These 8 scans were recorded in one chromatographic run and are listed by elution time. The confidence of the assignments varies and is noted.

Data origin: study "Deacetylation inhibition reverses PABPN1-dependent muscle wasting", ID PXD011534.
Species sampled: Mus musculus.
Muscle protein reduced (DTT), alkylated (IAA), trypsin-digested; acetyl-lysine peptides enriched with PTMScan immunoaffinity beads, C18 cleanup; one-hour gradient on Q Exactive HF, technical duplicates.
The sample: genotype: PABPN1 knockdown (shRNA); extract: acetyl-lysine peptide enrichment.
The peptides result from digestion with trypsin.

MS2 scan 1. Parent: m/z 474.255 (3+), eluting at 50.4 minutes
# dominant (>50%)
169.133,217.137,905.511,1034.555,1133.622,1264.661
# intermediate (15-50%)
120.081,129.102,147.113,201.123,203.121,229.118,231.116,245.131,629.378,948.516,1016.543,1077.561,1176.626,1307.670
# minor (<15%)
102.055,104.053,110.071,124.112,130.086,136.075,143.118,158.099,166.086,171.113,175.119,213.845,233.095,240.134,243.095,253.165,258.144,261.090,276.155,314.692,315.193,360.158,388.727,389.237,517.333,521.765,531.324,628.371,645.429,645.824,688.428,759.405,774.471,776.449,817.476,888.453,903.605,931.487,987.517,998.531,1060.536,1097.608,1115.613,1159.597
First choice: LMVEMEK[Carbamyl]KLEK, 50%
Fragment matches: 102.055: immonium E | 104.053: immonium M | 129.102: y1-H2O | 130.086: y1-NH3 | 147.113: y1 | 217.137: a2 | 245.131: b2 | 258.144: y2-H2O | 276.155: y2 | 360.158: internal-MVE | 389.237: y3 | 517.333: y4 | 645.824: y10-NH3^2 | 688.428: y5 | 817.476: y6 | 931.487: y7-NH3 | 948.516: y7 | 1060.536: y8-NH3 | 1077.561: y8 | 1159.597: y9-NH3 | 1176.626: y9 | 1307.670: y10

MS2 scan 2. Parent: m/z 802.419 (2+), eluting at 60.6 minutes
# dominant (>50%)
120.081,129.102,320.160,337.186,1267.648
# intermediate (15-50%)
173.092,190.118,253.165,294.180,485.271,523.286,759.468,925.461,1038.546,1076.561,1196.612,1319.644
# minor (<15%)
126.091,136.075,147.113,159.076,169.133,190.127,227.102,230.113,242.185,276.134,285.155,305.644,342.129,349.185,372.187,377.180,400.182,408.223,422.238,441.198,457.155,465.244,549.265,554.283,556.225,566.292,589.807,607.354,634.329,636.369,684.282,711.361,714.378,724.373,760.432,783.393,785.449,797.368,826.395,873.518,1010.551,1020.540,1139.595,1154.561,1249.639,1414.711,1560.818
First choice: LKGADPEDVITGAFK[Acetyl] via the M+1 peak, 85%
Explained intensity: 41%
Fragment matches: 120.081: immonium F | 126.091: immonium K(ac)-NH3 | 230.113: internal-TGA | 242.185: b2 | 276.134: internal-GAF | 342.129: internal-DPE | 372.187: internal-KGAD | 377.180: internal-TGAF | 441.198: internal-PEDV | 457.155: internal-DPED | 485.271: b5 | 554.283: internal-PEDVI | 589.807: b12-H2O^2 | 634.329: b13^2 | 711.361: b7 | 826.395: b8 | 925.461: b9 | 1010.551: a10 | 1020.540: b10-H2O | 1038.546: b10 | 1139.595: b11 | 1196.612: b12 | 1249.639: b13-H2O | 1267.648: b13 | 1414.711: b14

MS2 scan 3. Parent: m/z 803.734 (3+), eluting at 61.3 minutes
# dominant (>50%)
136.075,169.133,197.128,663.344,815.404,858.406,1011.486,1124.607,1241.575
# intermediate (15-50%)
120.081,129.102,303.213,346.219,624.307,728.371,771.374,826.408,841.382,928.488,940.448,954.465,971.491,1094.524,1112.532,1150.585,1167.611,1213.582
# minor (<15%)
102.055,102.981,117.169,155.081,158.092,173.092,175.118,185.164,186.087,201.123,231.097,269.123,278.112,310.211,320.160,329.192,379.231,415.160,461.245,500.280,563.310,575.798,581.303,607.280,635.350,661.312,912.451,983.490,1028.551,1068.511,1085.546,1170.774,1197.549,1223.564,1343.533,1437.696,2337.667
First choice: RLETYYNATEPVISFYDK[Acetyl]R via the M+2 peak, 99%
Explained intensity: 43%
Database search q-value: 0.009
Protein: Adenylate kinase isoenzyme 1 (Ak1, Q9R0Y5)
Fragment matches: 102.055: immonium E | 120.081: immonium F | 136.075: immonium Y | 158.092: y1-NH3 | 175.118: y1 | 310.211: internal-PVI | 500.280: b4 | 635.350: a5 | 663.344: b5 | 826.408: b6 | 912.451: a7 | 940.448: b7 | 954.465: y15^2 | 983.490: a8 | 1011.486: b8 | 1094.524: b9-H2O | 1112.532: b9 | 1213.582: a10 | 1223.564: b10-H2O | 1241.575: b10 | 1437.696: b12

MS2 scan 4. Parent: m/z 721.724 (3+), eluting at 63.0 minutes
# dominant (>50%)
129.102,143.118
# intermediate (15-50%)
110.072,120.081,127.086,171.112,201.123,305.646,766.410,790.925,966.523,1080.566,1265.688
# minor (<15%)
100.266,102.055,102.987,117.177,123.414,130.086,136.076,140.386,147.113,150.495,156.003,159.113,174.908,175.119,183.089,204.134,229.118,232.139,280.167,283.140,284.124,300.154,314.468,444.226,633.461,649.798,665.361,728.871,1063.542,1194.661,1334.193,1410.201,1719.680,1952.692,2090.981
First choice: AVEK[Acetyl]LSVEALNSLTGEFKGK via the M+1 peak, 90%
Explained intensity: 55%
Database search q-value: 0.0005
Protein: Creatine kinase M-type (Ckm, P07310)
Fragment matches: 102.055: immonium E | 120.081: immonium F | 129.102: y1-H2O | 130.086: y1-NH3 | 143.118: a2 | 147.113: y1 | 171.112: b2 | 201.123: internal-LS | 204.134: y2 | 229.118: internal-VE | 300.154: b3 | 665.361: y6 | 766.410: y7 | 966.523: y9 | 1063.542: y10-NH3 | 1080.566: y10

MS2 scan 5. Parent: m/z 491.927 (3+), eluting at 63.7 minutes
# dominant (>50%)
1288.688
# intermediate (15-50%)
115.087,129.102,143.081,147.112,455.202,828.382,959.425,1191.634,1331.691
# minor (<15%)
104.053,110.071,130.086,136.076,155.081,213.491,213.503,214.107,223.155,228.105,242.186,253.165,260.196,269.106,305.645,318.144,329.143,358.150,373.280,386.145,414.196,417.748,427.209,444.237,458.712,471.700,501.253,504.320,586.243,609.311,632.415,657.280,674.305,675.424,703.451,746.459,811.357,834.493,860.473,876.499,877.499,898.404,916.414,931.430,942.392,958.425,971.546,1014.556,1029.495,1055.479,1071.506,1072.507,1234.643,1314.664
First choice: AAPGYHMAK[Carbamyl]MIIK, 75%
Fragment matches: 104.053: immonium M | 110.071: immonium H | 115.087: a2 | 129.102: y1-H2O | 130.086: y1-NH3 | 136.076: immonium Y | 143.081: b2 | 147.112: y1 | 242.186: y2-H2O | 260.196: y2 | 318.144: internal-PGY | 358.150: internal-GYH | 373.280: y3 | 455.202: internal-PGYH | 504.320: y4 | 586.243: internal-PGYHM | 609.311: y10-NH3^2 | 657.280: internal-PGYHMA | 675.424: y5 | 746.459: y6 | 860.473: y7-NH3 | 877.499: y7 | 1014.556: y8 | 1234.643: y10 | 1314.664: y11-NH3 | 1331.691: y11

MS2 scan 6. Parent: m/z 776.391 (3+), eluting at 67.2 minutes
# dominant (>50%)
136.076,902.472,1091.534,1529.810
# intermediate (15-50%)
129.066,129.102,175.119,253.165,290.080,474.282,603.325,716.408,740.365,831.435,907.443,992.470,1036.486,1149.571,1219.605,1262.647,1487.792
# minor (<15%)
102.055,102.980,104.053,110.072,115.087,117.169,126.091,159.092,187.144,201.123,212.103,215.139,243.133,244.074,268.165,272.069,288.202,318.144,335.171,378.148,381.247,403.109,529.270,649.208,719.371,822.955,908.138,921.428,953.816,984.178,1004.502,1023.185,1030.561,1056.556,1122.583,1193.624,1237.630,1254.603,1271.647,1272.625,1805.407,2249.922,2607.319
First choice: KAYDLQSDAVYK[Acetyl]ADLEWLR via the M+1 peak, 99%
Explained intensity: 48%
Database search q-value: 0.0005
Protein: Nebulin (Neb, A0A571BF58)
Fragment matches: 102.055: immonium E | 126.091: immonium K(ac)-NH3 | 136.076: immonium Y | 159.092: immonium W | 175.119: y1 | 215.139: internal-LE-CO | 243.133: internal-LE | 288.202: y2 | 474.282: y3 | 603.325: y4 | 716.408: y5 | 719.371: b6 | 831.435: y6 | 902.472: y7 | 921.428: b8 | 992.470: b9 | 1091.534: b10 | 1254.603: b11

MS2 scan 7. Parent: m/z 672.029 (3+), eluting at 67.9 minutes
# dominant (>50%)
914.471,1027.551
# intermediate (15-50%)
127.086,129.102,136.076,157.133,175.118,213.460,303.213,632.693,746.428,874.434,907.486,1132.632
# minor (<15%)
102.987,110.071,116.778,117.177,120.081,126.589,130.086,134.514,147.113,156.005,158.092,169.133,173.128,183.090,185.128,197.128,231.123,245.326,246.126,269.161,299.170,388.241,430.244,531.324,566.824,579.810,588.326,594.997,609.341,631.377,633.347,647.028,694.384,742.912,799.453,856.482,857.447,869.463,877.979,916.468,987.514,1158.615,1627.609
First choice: VPK[Acetyl]FSGGSAIIGYYLDKR via the M+1 peak, 90%
Explained intensity: 44%
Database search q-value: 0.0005
Protein: Myomesin 2 (Myom2, Q14BI5)
Fragment matches: 120.081: immonium F | 136.076: immonium Y | 157.133: internal-AI-CO | 158.092: y1-NH3 | 169.133: a2 | 175.118: y1 | 185.128: internal-AI | 197.128: b2 | 303.213: y2 | 531.324: y4 | 694.384: y5 | 857.447: y6 | 914.471: y7 | 1027.551: y8

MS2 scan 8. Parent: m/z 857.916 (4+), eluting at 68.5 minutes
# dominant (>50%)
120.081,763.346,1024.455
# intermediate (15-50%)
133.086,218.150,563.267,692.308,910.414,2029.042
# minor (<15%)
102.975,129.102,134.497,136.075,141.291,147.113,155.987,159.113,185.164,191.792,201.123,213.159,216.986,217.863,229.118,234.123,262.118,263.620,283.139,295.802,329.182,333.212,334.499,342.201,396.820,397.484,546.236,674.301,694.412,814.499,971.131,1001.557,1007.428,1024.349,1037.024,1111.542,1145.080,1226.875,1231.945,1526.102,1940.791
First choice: LVEK[Acetyl]FLEEAKN[Deamidated]HYQAEVFSVNFAESEEAK, 55% or LVEK[Acetyl]FLEEAKNHYQAEVFSVNFAESEEAK via the M+1 peak, 15% or LVEK[Acetyl]FLEEAKNHYQ[Deamidated]AEVFSVNFAESEEAK, 15%
A deamidated peptide is hard to tell from a heavier isotope of the unmodified one.
Fragment matches for the leading candidate: 120.081: immonium F | 129.102: y1-H2O | 136.075: immonium Y | 147.113: y1 | 185.164: a2 | 201.123: y2-NH3 | 213.159: b2 | 218.150: y2 | 229.118: internal-VE | 234.123: internal-NF-CO | 262.118: internal-NF | 329.182: y3-H2O | 342.201: b3 | 546.236: y5-NH3 | 563.267: y5 | 674.301: y6-H2O | 692.308: y6 | 763.346: y7 | 910.414: y8 | 1007.428: y9-NH3 | 1024.455: y9